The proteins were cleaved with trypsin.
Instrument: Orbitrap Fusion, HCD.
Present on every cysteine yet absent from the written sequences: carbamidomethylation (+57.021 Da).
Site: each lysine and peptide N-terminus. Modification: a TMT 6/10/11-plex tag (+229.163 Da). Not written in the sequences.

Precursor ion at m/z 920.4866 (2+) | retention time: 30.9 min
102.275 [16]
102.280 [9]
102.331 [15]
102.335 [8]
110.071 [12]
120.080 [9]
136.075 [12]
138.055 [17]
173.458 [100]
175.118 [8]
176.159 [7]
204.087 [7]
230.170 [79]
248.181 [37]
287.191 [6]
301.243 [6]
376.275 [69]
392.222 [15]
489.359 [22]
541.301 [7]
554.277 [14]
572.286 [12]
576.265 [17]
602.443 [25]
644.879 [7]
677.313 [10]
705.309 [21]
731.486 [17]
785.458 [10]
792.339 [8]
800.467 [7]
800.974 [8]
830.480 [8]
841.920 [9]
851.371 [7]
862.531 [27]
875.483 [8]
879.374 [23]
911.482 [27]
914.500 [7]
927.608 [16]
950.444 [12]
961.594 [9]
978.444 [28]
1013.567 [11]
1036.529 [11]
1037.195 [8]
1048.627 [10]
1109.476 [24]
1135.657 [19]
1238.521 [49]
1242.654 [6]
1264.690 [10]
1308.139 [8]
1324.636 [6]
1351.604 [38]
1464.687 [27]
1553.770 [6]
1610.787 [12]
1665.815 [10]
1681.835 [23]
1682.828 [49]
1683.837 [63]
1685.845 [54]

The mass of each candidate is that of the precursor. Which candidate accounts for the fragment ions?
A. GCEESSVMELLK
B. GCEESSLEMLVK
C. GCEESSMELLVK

Candidate A: GCEESSVMELLK. Count the b and y ions that match: 20 for A, 12 for B and 12 for C.

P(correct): 0.99
Annotated peaks:
| m/z | ion |
|---|---|
| 230.170 | cleaved tag |
| 376.275 | y1 |
| 1238.521 | b9 |
| 1351.604 | b10 |
| 978.444 | b7 |
| 1464.687 | b11 |
| 911.482 | prec-H2O^2+ |
| 862.531 | y5 |
| 602.443 | y3 |
| 1109.476 | b8 |
| 879.374 | b6 |
| 489.359 | y2 |
| 705.309 | b4 |
| 1135.657 | y8 |
| 576.265 | b3 |
| 731.486 | y4 |
| 950.444 | a7 |
| 677.313 | a4 |
| 1264.690 | y9 |
| 1048.627 | y7 |
| 961.594 | y6 |
| 792.339 | b5 |
| 851.371 | a6 |
| 287.191 | b1 |
| 1553.770 | y11 |